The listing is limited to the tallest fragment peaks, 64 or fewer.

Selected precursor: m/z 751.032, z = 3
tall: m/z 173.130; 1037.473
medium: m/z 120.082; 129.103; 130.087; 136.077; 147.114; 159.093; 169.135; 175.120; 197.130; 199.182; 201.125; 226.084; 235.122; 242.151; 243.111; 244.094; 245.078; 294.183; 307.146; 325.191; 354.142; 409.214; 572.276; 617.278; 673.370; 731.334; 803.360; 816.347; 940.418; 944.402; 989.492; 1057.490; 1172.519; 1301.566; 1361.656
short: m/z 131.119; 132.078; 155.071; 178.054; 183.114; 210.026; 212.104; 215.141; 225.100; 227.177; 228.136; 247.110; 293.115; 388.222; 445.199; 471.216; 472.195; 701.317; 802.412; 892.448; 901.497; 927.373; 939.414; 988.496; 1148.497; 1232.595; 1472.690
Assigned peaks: 147.114 is y1 | 294.183 is y2 | 409.214 is y3 | 572.276 is y4 | 701.317 is y5 | 816.347 is y6 | 944.402 is y7 | 1057.490 is y8 | 1172.519 is y9 | 1301.566 is y10 | 129.103 is y1-H2O | 130.087 is y1-NH3 | 927.373 is y7-NH3 | 215.141 is a2 | 445.199 is internal SLED | 120.082 is imm. F | 136.077 is imm. Y
Candidate: IEHEIKSLEDLQDEYDFK
Estimated confidence: 0.99
Alternatives: none
Matched intensity: 28%; From protein: Signal transducer and activator of transcription 1-alpha/beta (STAT1, P42224); Protein positions: 156-173; Species: Homo sapiens; Observed mass: 2250.074 Da; Residues the ladder does not order: I1-L8

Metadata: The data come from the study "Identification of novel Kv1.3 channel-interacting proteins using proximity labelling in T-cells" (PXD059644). Species sampled: Homo sapiens. Experimental condition: strain: Jurkat clone E6-1; material: cells; medium: RPMI-1640 with 10% FBS. The sample was digested using trypsin. Instrument = Q Exactive. Fragments with a clear isotope pattern were recalculated as singly charged ions.